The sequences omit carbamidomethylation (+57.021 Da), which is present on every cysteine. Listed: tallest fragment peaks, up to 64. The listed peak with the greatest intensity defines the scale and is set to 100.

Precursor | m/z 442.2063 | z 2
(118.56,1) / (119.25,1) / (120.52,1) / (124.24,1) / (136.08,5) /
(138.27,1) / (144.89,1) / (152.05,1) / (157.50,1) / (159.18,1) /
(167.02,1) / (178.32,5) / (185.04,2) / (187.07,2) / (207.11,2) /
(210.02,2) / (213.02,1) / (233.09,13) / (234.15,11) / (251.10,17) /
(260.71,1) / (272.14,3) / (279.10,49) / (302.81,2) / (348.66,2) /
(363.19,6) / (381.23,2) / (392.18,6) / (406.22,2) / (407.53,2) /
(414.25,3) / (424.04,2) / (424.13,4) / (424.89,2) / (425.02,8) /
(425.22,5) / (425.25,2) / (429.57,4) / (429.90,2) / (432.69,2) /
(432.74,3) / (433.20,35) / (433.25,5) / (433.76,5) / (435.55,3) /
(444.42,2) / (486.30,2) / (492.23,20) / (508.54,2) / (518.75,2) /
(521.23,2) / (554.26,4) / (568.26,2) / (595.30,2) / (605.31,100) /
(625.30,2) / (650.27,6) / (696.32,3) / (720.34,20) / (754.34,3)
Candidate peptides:
* YDLEESK | 95%
PTMs: none
Chemical formula: C38H58N8O16
Monoisotopic mass: 882.3971 Da
Bond coverage: 5 of 6
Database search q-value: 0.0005
Source protein: DNA-directed RNA polymerase subunit beta (rpoB, Q932F8)
Position in protein: 76-82
Taxon: Staphylococcus aureus
Observed mass: 882.398 Da
Residues the ladder does not order: S6-K7
Labelled peaks:
(118.56,1) <none> / (119.25,1) <none> / (120.52,1) <none> / (124.24,1) <none> / (136.08,5) <immonium Y> /
(138.27,1) <none> / (144.89,1) <none> / (152.05,1) <none> / (157.50,1) <none> / (159.18,1) <none> /
(167.02,1) <none> / (178.32,5) <none> / (185.04,2) <none> / (187.07,2) <none> / (207.11,2) <none> /
(210.02,2) <none> / (213.02,1) <none> / (233.09,13) <none> / (234.15,11) <y2> / (251.10,17) <a2> /
(260.71,1) <none> / (272.14,3) <none> / (279.10,49) <b2> / (302.81,2) <none> / (348.66,2) <none> /
(363.19,6) <y3> / (381.23,2) <none> / (392.18,6) <b3> / (406.22,2) <none> / (407.53,2) <none> /
(414.25,3) <none> / (424.04,2) <none> / (424.13,4) <none> / (424.89,2) <none> / (425.02,8) <none> /
(425.22,5) <none> / (425.25,2) <none> / (429.57,4) <none> / (429.90,2) <none> / (432.69,2) <none> /
(432.74,3) <none> / (433.20,35) <prec-H2O++> / (433.25,5) <none> / (433.76,5) <none> / (435.55,3) <none> /
(444.42,2) <none> / (486.30,2) <none> / (492.23,20) <y4> / (508.54,2) <none> / (518.75,2) <none> /
(521.23,2) <b4> / (554.26,4) <none> / (568.26,2) <none> / (595.30,2) <none> / (605.31,100) <y5> /
(625.30,2) <none> / (650.27,6) <b5> / (696.32,3) <none> / (720.34,20) <y6> / (754.34,3) <none>

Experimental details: Derived from Staphylococcus aureus. Sample conditions: strain: USA300 JE2; material: cells; medium: tryptic soy agar with 100 mM MgCl2; time: 24 h growth; extract: streptavidin enrichment of probe-labelled proteins. Proteins were subjected to digestion with trypsin. Fragmentation was carried out by CID, with LTQ Orbitrap as the instrument.